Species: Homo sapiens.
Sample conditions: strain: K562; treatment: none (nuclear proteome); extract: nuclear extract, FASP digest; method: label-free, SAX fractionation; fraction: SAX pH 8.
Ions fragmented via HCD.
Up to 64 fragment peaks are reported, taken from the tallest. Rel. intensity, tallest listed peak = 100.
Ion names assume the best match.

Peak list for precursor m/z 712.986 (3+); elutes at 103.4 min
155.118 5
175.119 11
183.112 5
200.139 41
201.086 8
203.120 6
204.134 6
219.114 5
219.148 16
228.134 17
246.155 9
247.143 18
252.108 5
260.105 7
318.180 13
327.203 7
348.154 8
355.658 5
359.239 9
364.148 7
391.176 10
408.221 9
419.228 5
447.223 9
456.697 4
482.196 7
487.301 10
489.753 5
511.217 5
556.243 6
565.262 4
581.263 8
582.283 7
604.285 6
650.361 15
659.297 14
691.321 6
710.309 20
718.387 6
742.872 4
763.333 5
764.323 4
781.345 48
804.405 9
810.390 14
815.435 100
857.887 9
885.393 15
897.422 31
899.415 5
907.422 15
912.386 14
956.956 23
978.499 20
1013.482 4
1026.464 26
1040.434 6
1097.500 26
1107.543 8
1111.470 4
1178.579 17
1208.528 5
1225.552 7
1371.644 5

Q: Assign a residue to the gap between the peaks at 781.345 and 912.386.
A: Gap 131.041: methionine (M), residue mass 131.040.

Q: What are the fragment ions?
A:
* 175.119 = y(1)+
* 246.155 = y(2)+
* 252.108 = b(2)+
* 355.658 = b(6)++
* 359.239 = y(3)+
* 391.176 = b(7)++
* 456.697 = b(8)++
* 482.196 = b(4)+
* 487.301 = y(4)+
* 556.243 = b(10)++
* 581.263 = b(5)+
* 650.361 = y(5)+
* 710.309 = b(6)+
* 763.333 = b(7)-H2O+
* 764.323 = b(7)-NH3+
* 781.345 = b(7)+
* 810.390 = y(6)+
* 897.422 = y(7)+
* 912.386 = b(8)+
* 1026.464 = y(8)+
* 1097.500 = y(9)+
* 1111.470 = b(10)+
* 1208.528 = y(10)-NH3+
* 1225.552 = y(10)+

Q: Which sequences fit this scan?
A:
1) HNTEVEAMQAESC(+57.02)YQLAR: 99%
Probably co-isolated: VFAEYPGSSAQLR [z=2] - b(2)+ 247.143, b(3)+ 318.180, b(4)+ 447.223, y(7)+ 718.387, y(8)+ 815.435, y(9)+ 978.499, y(10)+ 1107.543, y(11)+ 1178.579